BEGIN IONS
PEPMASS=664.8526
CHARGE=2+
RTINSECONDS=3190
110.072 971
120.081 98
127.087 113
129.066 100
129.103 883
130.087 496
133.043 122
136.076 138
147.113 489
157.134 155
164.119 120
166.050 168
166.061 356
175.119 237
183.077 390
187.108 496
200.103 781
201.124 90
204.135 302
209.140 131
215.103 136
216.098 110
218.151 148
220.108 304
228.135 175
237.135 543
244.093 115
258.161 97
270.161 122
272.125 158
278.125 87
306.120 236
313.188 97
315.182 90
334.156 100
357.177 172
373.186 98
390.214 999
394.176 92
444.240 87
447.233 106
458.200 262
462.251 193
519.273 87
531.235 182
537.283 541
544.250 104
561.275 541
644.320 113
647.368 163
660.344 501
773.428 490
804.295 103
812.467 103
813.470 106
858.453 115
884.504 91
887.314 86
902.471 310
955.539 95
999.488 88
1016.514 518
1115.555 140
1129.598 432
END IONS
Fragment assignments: 175.119 y1, 447.233 y4, 561.275 y5, 660.344 y6, 773.428 y7, 902.471 y8, 1016.514 y9, 1129.598 y10, 200.103 b2, 313.188 b3, 544.250 y5-NH3, 999.488 y9-NH3, 183.077 b2-NH3, 357.177 int LNE
Call: AQLNELVNTNGR - 99%
Modified residues: none | Precursor error: +4.7 ppm | Intensity explained: 30% | Bond coverage: 8 of 11 | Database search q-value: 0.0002 | Protein's organism: Mus musculus

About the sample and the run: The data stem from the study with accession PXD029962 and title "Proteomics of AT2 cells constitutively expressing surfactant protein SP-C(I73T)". Sample: Mus musculus. Recorded for this sample: strain: C57BL/6J; material: isolated lung alveolar type 2 cells; genotype: wild type (WT/CreERT). Digestion was done with trypsin. MS instrument: Q Exactive HF | fragmentation: HCD.